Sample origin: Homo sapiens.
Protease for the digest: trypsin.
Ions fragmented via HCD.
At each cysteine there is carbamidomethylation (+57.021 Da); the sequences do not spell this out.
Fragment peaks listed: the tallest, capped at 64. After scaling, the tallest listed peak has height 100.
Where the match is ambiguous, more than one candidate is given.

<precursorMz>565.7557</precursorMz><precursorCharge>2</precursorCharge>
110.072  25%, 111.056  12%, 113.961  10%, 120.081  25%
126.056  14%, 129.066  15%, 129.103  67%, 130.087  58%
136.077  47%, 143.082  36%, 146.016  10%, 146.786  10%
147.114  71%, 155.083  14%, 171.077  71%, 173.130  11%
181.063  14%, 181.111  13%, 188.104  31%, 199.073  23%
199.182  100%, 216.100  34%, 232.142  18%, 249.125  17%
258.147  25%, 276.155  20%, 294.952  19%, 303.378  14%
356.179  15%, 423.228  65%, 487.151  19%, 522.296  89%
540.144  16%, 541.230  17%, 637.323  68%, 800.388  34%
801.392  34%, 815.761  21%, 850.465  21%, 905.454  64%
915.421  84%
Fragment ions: 522.30 -> y_4; 915.42 -> y_7; 147.11 -> y_1; 637.32 -> y_5; 129.10 -> y_1-H2O; 423.23 -> y_3; 130.09 -> y_1-NH3; 136.08 -> immonium Y; 801.39 -> y_6 isotope; 216.10 -> b_2; 800.39 -> y_6; 188.10 -> a_2; 120.08 -> immonium F; 258.15 -> y_2-H2O; 199.07 -> b_2-NH3; 276.16 -> y_2
Leading candidate: NTN[Deamidated]YDVFEK (99%)
Modifications: deamidation on N3 | Elemental formula: C50H71N11O19 | Protein match: Small ribosomal subunit protein uS15m (MRPS15, P82914) | Species: Homo sapiens | Observed mass: 1129.497 Da